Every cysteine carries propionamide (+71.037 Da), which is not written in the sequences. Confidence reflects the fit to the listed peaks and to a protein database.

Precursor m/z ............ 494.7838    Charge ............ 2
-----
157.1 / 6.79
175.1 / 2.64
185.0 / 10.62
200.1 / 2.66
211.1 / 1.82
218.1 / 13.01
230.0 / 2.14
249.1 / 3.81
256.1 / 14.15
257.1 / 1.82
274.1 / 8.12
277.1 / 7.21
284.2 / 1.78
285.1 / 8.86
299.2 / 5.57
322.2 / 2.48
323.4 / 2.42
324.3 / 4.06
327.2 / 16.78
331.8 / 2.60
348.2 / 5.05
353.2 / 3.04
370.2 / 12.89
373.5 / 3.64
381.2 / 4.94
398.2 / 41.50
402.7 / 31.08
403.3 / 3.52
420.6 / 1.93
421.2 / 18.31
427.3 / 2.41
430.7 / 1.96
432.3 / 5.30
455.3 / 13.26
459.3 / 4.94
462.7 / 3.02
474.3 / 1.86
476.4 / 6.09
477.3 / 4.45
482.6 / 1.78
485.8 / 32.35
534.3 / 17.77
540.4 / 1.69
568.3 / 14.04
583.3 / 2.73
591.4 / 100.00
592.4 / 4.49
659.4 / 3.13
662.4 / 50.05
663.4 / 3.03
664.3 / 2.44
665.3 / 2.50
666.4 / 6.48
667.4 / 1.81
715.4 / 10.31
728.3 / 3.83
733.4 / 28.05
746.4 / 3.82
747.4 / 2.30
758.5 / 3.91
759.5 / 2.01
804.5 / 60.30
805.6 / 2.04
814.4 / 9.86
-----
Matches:
1. AIAAAGLM[Oxidation]VR 0.99
Mods: oxidation on M8
Calculated monoisotopic mass: 987.5535 Da
Intensity explained: 78%
Bonds covered: 9 of 9
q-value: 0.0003
Neutral mass: 987.553 Da
Order not shown by the fragments: none
Assigned peaks: 175.1: y1; 274.1: y2; 421.2: y3; 534.3: y4; 591.4: y5; 662.4: y6; 733.4: y7; 804.5: y8; 402.7: y8^2+; 459.3: y9^2+; 185.0: b2; 256.1: b3; 327.2: b4; 398.2: b5; 455.3: b6; 568.3: b7; 715.4: b8; 814.4: b9; 299.2: a4; 370.2: a5; 427.3: a6; 485.8: p-18^2+; 592.4: y5 iso1; 663.4: y6 iso1; 805.6: y8 iso1

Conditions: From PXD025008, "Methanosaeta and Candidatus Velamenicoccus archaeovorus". Sample conditions: run type: fraction series; organism: Methanosaeta and Candidatus Velamenicoccus archaeovorus (enrichment culture); material: cells; medium: methanogenic medium with limonene as carbon source; extract: 10 000 S pellet (10kS cells); fraction: gel slice 10. Proteins were digested with trypsin. Instrument: LTQ Orbitrap Velos (fragmentation by CID). MS2 resolution: low (0.5 m/z tolerance).